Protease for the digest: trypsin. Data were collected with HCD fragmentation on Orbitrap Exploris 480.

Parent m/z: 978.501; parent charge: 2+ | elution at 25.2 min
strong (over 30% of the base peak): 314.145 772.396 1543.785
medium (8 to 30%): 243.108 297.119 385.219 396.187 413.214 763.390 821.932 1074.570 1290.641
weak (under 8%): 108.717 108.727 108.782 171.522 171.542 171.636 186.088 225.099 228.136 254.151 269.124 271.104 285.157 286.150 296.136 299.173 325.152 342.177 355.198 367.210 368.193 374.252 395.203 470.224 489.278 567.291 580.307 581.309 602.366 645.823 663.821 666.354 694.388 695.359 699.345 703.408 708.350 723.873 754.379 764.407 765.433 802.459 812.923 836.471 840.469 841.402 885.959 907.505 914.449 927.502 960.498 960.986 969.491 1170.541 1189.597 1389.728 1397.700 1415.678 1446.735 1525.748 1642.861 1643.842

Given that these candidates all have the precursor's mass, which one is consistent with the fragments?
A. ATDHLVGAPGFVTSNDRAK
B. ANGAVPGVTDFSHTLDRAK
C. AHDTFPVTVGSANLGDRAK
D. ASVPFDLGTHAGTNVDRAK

Result: B, ANGAVPGVTDFSHTLDRAK.

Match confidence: 99%
Fragment ions: y3 374.252; y4 489.278; y5 602.366; y6 703.408; y7 840.469; y8 927.502; y9 1074.570; y10 1189.597; y11 1290.641; y11(2+) 645.823; y12(2+) 695.359; y13 1446.735; y13(2+) 723.873; y14 1543.785; y14(2+) 772.396; y15 1642.861; y15(2+) 821.932; y17(2+) 885.959; b2 186.088; b3 243.108; b4 314.145; b5 413.214; b7 567.291; b8 666.354; y14-18(2+) 763.390; y15-18(2+) 812.923; b3-18 225.099; b4-18 296.136; b4-17 297.119; b5-18 395.203; b5-17 396.187; a4 286.150; a5 385.219; precursor-18(2+) 969.491; internal GAV 228.136; internal VPG 254.151; internal NGAV 342.177; internal PGVT 355.198; internal PGVTD 470.224